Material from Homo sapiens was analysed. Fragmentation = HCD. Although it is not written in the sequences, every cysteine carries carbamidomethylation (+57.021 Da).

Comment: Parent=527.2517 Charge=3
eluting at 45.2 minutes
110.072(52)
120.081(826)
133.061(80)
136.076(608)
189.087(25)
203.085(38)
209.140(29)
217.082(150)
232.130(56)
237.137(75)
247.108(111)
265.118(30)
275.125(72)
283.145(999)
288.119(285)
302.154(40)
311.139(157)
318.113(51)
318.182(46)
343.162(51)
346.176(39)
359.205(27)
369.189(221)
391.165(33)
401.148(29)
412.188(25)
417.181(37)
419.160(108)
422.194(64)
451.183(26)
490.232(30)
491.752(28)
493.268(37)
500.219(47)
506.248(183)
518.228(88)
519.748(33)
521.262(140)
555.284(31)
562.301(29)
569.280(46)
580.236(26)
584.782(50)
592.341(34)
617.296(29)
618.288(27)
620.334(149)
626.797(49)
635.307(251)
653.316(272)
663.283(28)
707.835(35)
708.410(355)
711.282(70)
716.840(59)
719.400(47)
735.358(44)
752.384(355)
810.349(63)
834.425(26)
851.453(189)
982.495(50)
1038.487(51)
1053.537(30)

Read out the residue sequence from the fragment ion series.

The precursor m/z of 527.2517 at charge 3+ translates to a neutral mass of 1578.733 Da.

The y ions, taken from the C-terminus, build up from water plus a proton (19.018):
y1 133.061: +114.043 = N
y2 232.130: +99.069 = V
y3 369.189: +137.059 = H
y4 506.248: +137.059 = H
y5 653.316: +147.068 = F
y6 752.384: +99.068 = V
y7 851.453: +99.069 = V
y8 982.495: +131.042 = M
y9 1053.537: +71.042 = A
Between the last y ion and the whole peptide (MH+): 526.20 = a stretch of undetermined residues

Series: b; read from: N-terminus; start: a proton (1.007):
b2 311.139: +310.132 = a gap that fits F + Y (order open)
b3 412.188: +101.049 = T

From b 412.188, y 1053.537 and the neutral mass: 115.02 = D

Together the steps give <310.132>TDAMVVFHHVN, with each open stretch written as its mass.

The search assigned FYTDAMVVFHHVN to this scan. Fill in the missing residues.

FY weighs 310.132, for the gap of 310.132.
The whole peptide comes to 1578.729 Da, against 1578.733 measured.

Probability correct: 0.99
Peak assignments:
133.061  y1
232.130  y2
369.189  y3
506.248  y4
653.316  y5
752.384  y6
851.453  y7
982.495  y8
491.752  y8++
1053.537  y9
584.782  y10++
635.307  y11++
716.840  y12++
311.139  b2
412.188  b3
735.358  y6-NH3
834.425  y7-NH3
626.797  y11-NH3++
707.835  y12-H2O++
580.236  b5-H2O
711.282  b6-H2O
810.349  b7-H2O
283.145  a2
189.087  internal-TD-CO
203.085  internal-AM
209.140  internal-HV-CO
217.082  internal-TD
237.137  internal-HV
247.108  internal-YT-H2O
265.118  internal-YT
275.125  internal-HH
288.119  internal-TDA
302.154  internal-AMV
318.113  internal-DAM
417.181  internal-DAMV
419.160  internal-TDAM
422.194  internal-FHH
451.183  internal-YTDA
521.262  internal-VFHH
110.072  Imm-H
120.081  Imm-F
136.076  Imm-Y